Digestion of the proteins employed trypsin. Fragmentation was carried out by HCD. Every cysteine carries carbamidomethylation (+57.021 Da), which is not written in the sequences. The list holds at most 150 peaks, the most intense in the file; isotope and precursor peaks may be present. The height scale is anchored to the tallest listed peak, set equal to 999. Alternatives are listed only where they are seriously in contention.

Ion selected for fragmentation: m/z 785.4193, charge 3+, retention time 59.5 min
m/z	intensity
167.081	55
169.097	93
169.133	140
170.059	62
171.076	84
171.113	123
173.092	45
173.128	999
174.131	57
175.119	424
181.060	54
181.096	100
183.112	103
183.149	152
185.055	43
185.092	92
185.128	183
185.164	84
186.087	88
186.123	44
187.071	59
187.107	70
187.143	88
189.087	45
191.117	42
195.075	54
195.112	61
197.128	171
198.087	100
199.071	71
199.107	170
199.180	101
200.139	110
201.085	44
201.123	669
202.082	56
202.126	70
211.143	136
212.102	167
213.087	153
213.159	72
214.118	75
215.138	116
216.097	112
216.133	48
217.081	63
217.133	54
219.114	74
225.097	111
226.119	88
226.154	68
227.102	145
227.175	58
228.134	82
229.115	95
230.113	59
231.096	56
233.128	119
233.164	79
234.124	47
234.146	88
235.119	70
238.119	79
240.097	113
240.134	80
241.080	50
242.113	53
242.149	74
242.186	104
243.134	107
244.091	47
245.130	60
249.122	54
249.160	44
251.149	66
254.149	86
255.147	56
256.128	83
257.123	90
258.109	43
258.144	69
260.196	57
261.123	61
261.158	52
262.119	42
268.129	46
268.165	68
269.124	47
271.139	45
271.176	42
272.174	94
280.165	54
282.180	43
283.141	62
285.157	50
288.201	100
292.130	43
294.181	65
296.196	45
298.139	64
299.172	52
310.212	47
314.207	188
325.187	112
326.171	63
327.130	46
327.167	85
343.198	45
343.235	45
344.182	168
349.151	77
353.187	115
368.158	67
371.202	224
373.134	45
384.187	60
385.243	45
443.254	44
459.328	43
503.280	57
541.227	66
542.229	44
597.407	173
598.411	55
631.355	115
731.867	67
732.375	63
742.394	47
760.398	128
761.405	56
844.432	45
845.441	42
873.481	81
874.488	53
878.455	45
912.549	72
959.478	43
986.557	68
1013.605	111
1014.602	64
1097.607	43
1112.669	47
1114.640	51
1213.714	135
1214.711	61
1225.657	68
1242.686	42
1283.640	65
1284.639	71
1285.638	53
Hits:
* SIIAAGSEGPTQQQLLEFLHSK, probability 90%
Modifications: none | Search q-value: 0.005 | Neutral mass: 2353.236 Da | Specificity: one end was not made by the enzyme
Matched peaks: [(234.146, "y2 +SK"), (371.202, "y3 +H"), (631.355, "y5 +FL"), (760.398, "y6 +E"), (873.481, "y7 +L"), (986.557, "y8 +L"), (1242.686, "y10 +QQ"), (201.123, "b2 +SI"), (314.207, "b3 +I"), (385.243, "b4 +A"), (216.133, "y2-H2O"), (1097.607, "y9-NH3"), (1225.657, "y10-NH3"), (183.112, "b2-H2O"), (296.196, "b3-H2O"), (173.128, "a2"), (198.087, "internal AGS-H2O"), (216.097, "internal AGS"), (238.119, "internal GPT-H2O"), (256.128, "internal GPT"), (327.167, "internal PTQ"), (384.187, "internal GPTQ"), (174.131, "a2 M+1"), (202.126, "b2 M+1"), (761.405, "y6 M+1"), (874.488, "y7 M+1")]